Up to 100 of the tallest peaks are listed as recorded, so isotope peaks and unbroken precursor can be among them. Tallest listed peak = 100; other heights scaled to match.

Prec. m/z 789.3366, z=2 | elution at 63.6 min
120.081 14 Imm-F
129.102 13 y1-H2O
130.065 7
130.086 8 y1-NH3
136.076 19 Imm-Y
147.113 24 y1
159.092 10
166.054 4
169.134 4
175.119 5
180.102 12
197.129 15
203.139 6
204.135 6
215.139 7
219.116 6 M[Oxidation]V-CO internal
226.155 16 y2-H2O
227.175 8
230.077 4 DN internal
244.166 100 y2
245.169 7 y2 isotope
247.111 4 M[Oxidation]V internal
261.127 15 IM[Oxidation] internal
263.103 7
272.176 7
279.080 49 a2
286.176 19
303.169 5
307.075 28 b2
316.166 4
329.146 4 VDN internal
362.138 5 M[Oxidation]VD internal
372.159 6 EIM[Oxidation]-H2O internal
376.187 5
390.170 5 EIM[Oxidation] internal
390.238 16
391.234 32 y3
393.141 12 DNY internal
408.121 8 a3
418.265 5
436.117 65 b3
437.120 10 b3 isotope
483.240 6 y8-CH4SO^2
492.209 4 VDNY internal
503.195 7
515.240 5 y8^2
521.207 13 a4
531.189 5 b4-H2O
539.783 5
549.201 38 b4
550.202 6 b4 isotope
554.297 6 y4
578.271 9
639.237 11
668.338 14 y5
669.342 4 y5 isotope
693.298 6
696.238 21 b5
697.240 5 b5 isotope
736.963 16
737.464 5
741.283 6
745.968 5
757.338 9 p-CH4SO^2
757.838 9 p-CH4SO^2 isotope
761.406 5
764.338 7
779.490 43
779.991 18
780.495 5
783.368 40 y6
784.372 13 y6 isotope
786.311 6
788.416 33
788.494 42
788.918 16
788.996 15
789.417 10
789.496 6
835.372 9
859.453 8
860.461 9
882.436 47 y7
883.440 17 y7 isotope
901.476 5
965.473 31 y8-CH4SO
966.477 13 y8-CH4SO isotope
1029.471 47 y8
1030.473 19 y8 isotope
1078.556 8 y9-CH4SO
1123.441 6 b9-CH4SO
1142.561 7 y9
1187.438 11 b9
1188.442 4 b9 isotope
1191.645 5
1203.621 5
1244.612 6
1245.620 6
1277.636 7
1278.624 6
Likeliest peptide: C[Pyro-carbamidomethyl]YEIM[Oxidation]VDNYFPK (likely, 75%)
Observed mass: 1576.659 Da

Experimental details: organism=Synechocystis sp. PCC 6803 substr. GT-I. Bead-beating lysis in 8 M urea/TEAB, DTT/CAA reduction-alkylation, Lys-C then trypsin digestion, C18 Sep-Pak cleanup; nanoLC on 50 cm C18 column, 90 min gradient, Q Exactive HF data-dependent Top 8 acquisition. Conditions of this sample: strain: PCC 6803 substrain GT-I; material: cells; medium: BG-11; setting: turbidostat photobioreactor, artificial day-night light regime, 7% CO2. Protease for the digest: trypsin. These are HCD spectra acquired on Q Exactive HF.